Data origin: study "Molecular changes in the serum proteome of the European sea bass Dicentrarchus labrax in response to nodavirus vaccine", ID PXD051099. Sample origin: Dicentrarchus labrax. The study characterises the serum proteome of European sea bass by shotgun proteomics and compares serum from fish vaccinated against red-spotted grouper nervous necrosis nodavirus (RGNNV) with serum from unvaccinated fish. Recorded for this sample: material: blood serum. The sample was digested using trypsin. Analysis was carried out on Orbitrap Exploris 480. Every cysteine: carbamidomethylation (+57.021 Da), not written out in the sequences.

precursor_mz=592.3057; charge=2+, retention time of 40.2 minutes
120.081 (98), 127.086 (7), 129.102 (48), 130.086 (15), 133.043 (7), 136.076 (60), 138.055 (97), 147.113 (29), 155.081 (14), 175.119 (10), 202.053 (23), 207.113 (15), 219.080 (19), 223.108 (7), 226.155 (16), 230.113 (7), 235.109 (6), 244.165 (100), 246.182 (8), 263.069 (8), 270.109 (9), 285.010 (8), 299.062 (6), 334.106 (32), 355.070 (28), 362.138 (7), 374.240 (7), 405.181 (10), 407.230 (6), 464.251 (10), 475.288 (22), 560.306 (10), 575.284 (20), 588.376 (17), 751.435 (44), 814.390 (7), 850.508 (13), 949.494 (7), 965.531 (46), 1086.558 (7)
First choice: AM(+15.99)DVYLTQVK, 99%
PTMs: oxidation on M2; Formula: C52H86N12O17S; Precursor error: +1.2 ppm; Share of listed intensity explained: 44%; Cleavages seen: 8 of 9; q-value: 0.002; Precursor neutral mass: 1182.597 Da; Cleavage: one end was not made by the enzyme; Order taken from the database: A1-M2
Marked peaks:
y1	147.11
y2	246.18
y3	374.24
y4	475.29
y5	588.38
y6	751.44
y7	850.51
y8	965.53
b2	219.08
b3	334.11
y1-H2O	129.10
y1-NH3	130.09
b2-CH4SO	155.08
b3-CH4SO	270.11
parent-CH4SO++	560.31
M(+15.99)DV internal	362.14
imm(Y)	136.08